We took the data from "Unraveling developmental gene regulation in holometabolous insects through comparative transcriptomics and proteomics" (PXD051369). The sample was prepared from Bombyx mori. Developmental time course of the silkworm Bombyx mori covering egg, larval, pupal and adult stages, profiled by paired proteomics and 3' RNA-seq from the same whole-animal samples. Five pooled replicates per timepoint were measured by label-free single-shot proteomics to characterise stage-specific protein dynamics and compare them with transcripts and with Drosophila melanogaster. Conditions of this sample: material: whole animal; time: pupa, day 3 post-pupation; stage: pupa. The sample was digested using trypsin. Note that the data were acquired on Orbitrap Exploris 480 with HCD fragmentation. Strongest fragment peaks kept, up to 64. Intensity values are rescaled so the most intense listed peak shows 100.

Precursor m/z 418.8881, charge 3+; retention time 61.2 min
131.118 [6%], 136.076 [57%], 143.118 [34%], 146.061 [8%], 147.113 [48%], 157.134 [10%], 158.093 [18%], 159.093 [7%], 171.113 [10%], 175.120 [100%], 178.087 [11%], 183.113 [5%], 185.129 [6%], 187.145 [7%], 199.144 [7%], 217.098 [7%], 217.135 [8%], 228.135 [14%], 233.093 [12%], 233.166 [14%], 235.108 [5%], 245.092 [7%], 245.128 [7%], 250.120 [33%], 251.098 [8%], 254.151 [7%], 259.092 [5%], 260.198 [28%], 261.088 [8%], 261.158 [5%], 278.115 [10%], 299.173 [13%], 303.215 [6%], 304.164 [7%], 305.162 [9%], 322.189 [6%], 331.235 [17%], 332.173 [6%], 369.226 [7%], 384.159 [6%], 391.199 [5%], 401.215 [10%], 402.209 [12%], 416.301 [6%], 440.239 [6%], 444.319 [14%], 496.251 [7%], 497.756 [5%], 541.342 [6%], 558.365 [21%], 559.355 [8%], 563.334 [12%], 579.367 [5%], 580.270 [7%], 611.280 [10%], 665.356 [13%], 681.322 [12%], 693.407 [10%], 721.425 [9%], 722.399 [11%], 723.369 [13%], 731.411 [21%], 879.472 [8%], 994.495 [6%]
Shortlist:
- LFDGENYLKR (99%)
Elemental formula: C57H87N15O17
Calculated mass: 1253.6404 Da
Precursor mass error: +1.6 ppm
Intensity explained: 31%
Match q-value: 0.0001
Protein match: Vacuolar protein-sorting-associated protein 36 (101747178, A0A8R1WKQ9)
Position in protein: 11-20
Species: Bombyx mori
Residues whose order the peaks leave open: L1-F2, G4-E5
Fragment assignments: {"175.120": "y1", "136.076": "imm. Y", "158.093": "y1-NH3", "233.166": "a2", "693.407": "y5", "879.472": "y7", "332.173": "y8(3+)", "303.215": "y2", "994.495": "y8", "440.239": "y7(2+)", "416.301": "y3", "579.367": "y4", "497.756": "y8(2+)", "391.199": "internal NYL", "261.158": "b2"}